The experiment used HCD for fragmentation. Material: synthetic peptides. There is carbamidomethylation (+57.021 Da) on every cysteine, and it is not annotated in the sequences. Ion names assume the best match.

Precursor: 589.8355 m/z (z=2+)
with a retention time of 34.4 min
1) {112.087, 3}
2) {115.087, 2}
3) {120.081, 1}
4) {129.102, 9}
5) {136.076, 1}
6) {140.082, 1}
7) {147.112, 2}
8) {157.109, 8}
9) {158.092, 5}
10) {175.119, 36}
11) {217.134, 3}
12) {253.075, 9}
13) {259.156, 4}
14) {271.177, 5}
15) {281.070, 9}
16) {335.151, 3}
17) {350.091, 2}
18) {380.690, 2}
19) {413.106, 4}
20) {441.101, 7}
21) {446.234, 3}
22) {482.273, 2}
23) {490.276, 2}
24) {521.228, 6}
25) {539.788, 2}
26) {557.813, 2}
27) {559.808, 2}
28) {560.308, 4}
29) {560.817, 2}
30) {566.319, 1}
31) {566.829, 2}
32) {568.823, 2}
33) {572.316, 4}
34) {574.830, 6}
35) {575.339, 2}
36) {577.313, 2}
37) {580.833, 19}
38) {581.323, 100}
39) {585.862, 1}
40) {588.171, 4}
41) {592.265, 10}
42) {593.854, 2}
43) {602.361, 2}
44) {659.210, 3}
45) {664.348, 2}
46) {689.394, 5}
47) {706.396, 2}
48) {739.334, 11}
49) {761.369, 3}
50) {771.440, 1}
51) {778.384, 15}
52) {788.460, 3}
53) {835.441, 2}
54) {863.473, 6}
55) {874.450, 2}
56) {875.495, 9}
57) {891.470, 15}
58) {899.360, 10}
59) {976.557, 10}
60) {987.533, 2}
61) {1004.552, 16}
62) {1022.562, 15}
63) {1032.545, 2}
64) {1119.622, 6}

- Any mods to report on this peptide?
  No reportable modification.

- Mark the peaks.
  581.323 precursor-NH3++
175.119 y1
580.833 precursor-H2O++
1004.552 b9
778.384 b7
1022.562 y9
891.470 b8
976.557 a9
875.495 y8
157.109 y1-H2O
863.473 a8
271.177 y2-NH3
689.394 y6
158.092 y1-NH3
788.460 y7
112.087 imm. R-NH3
446.234 b8++
874.450 b8-NH3
664.348 b6
577.313 b5
490.276 b4
987.533 b9-NH3
602.361 y5
380.690 b7-H2O++
771.440 y7-NH3
120.081 imm. F

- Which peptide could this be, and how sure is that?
  RFSVSSNLLR
How sure: 99%

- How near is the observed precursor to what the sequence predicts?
  Compared with the calculated m/z (589.8357), the error amounts to -0.3 ppm.